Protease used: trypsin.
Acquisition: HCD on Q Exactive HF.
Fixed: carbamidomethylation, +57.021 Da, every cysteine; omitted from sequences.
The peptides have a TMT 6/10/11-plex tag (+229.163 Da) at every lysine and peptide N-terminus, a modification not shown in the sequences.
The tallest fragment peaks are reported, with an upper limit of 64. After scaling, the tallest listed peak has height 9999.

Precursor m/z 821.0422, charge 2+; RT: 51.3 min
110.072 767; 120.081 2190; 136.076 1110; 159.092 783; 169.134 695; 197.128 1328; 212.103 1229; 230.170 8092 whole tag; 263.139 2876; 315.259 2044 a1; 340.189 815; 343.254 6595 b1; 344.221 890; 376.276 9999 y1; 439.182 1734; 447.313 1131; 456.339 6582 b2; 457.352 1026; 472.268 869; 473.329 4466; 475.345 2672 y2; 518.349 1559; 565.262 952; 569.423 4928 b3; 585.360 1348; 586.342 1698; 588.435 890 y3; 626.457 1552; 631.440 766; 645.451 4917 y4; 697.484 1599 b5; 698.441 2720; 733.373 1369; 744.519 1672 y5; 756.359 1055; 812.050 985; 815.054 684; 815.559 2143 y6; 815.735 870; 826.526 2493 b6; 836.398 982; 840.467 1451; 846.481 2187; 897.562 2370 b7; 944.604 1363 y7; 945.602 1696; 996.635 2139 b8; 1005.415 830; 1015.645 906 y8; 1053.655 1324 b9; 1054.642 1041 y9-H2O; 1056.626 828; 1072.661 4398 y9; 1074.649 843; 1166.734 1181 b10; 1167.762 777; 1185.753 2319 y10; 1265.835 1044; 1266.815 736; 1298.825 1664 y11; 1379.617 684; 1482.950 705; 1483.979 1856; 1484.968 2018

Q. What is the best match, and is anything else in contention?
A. LLLGAEAVGLVK 0.99

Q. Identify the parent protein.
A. Anoctamin (Ano10, A0ABK0LE79), residues 235 to 246.